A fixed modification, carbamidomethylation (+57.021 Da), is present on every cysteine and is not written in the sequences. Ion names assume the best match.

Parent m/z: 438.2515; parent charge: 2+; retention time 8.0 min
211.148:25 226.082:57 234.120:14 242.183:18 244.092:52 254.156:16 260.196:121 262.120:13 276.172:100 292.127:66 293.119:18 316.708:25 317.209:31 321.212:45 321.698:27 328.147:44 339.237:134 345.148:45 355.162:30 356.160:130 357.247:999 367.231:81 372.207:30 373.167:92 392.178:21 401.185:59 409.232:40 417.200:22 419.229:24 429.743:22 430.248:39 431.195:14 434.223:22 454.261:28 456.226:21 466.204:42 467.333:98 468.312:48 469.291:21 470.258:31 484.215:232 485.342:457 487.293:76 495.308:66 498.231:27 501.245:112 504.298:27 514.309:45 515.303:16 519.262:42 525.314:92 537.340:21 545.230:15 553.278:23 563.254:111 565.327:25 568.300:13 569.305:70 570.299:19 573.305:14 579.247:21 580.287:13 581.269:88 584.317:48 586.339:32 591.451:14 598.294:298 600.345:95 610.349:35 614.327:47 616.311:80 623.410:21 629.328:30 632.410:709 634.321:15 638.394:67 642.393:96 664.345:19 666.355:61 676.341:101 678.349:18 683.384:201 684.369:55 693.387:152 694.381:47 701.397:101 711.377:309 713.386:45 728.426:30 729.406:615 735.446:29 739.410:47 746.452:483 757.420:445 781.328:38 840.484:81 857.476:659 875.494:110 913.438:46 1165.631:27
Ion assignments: y2 +LK (260.196); y3 +P (357.247); y4 +K (485.342); y5 +F (632.410); y5(2+) (316.708); y6 +N (746.452); b2 +EN (244.092); b5 +FKP (616.311); y2-H2O (242.183); y3-H2O (339.237); y4-H2O (467.333); y4-NH3 (468.312); b2-H2O (226.082); b4-H2O (501.245); b5-H2O (598.294); b6-H2O (711.377); parent-NH3(2+) (429.743); parent (875.494); int. NF (262.120); int. FK (276.172)
Rank 1: ENFKPLK [weak, 50%]; alternatively ENFKPIK [weak, 50%]
The sequence fits with Ile and with Leu.
Precursor neutral mass: 874.488 Da

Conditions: Peptides were generated by digestion with trypsin. Instrument: timsTOF Pro.